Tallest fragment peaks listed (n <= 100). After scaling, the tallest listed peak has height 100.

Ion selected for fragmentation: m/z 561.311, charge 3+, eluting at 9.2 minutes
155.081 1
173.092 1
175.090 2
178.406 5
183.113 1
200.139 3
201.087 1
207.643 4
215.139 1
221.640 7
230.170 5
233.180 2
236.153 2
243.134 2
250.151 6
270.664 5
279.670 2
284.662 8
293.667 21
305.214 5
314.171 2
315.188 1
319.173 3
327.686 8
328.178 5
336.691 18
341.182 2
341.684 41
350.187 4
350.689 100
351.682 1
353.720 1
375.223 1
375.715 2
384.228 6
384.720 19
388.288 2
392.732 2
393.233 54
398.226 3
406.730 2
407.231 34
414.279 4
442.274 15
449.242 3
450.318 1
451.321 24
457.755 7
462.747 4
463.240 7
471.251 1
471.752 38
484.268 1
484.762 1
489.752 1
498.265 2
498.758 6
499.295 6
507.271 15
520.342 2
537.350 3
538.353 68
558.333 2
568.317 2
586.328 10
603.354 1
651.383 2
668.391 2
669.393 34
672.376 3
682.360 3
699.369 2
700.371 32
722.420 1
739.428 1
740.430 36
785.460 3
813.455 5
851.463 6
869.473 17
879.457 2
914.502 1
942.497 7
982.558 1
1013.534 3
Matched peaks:
* 173.092 = int EA-CO
* 201.087 = int EA
* 215.139 = int IE-CO
* 221.640 = b1++
* 243.134 = int IE
* 250.151 = b2++
* 284.662 = b3-H2O++
* 293.667 = b3++
* 305.214 = tag ion
* 314.171 = int IEA
* 341.684 = b4-H2O++
* 350.689 = b4++
* 398.226 = b5-H2O++
* 407.231 = b5++
* 414.279 = a1
* 442.274 = b1
* 451.321 = y1
* 462.747 = b6-H2O++
* 463.240 = b6-NH3++
* 471.752 = b6++
* 498.265 = b7-H2O++
* 498.758 = b7-NH3++
* 499.295 = b2
* 507.271 = b7++
* 520.342 = y2-H2O
* 538.353 = y2
* 558.333 = a3
* 568.317 = b3-H2O
* 586.328 = b3
* 651.383 = y3-H2O
* 669.393 = y3
* 672.376 = a4
* 682.360 = b4-H2O
* 700.371 = b4
* 722.420 = y4-H2O
* 740.430 = y4
* 785.460 = a5
* 813.455 = b5
* 851.463 = y5-H2O
* 869.473 = y5
* 914.502 = a6
* 942.497 = b6
* 982.558 = y6
* 1013.534 = b7
Ranked matches:
1) (+304.21)-HGSNIEAMSK(+304.21) (99%)
PTMs: a TMTpro tag on the N-terminus and a TMTpro tag on K10
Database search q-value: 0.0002
Protein: Acetyl-CoA acetyltransferase, cytosolic (ACAT2, Q9BWD1)
Location: 224-233
Protein's organism: Homo sapiens
Residues whose order the peaks leave open: none

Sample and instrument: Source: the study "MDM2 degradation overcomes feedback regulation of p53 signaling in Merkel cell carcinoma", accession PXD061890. The sample derives from Homo sapiens. Peptides were generated by digestion with trypsin. The peptide ions were fragmented by HCD; the mass spectrometer was Orbitrap Fusion Lumos.